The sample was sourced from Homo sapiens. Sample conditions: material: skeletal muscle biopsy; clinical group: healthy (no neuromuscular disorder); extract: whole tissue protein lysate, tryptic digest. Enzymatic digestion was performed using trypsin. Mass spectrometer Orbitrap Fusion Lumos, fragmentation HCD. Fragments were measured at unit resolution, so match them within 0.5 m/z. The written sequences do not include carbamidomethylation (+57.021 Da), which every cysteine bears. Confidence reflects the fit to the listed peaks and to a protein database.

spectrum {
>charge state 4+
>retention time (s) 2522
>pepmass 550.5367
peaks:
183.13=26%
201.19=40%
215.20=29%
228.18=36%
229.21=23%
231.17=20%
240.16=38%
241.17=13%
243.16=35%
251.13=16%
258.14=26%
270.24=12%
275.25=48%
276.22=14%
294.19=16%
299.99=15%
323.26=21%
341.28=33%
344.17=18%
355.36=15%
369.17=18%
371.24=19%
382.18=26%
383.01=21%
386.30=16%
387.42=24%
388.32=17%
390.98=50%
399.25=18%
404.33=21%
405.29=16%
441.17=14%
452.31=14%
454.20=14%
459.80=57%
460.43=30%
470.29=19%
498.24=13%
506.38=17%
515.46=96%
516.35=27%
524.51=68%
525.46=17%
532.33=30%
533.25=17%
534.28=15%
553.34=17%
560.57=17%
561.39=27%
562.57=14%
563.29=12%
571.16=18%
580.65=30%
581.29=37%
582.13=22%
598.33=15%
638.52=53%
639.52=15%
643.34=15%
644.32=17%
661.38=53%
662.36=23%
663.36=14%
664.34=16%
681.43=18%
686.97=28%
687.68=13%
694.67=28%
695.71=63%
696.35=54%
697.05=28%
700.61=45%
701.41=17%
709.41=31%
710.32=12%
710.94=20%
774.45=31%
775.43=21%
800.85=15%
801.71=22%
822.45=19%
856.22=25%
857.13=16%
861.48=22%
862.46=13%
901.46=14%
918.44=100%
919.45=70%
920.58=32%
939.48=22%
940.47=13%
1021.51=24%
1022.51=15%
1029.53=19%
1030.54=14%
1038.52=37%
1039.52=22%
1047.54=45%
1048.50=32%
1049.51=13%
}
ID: T[Dehydrated]KLEQQVDDLEGSLEQEKK 0.50; alternatively TKLE[Dehydrated]QQVDDLEGSLEQEKK 0.35; alternatively anything else 0.15
Fragment ions, assuming the first:
275.25,y2+
386.30,y3-H2O+
404.33,y3+
454.20,b4+
459.80,y8++
524.51,y9++
532.33,y4+
581.29,y10++
638.52,y11++
643.34,y5-H2O+
644.32,y5-NH3+
661.38,y5+
662.36,y5+ isotope
695.71,y12++
774.45,y6+
861.48,y7+
862.46,y7+ isotope
901.46,y8-NH3+
918.44,y8+
919.45,y8+ isotope
1021.51,b9-H2O+
1022.51,b9-H2O+ isotope
1047.54,y9+
1048.50,y9+ isotope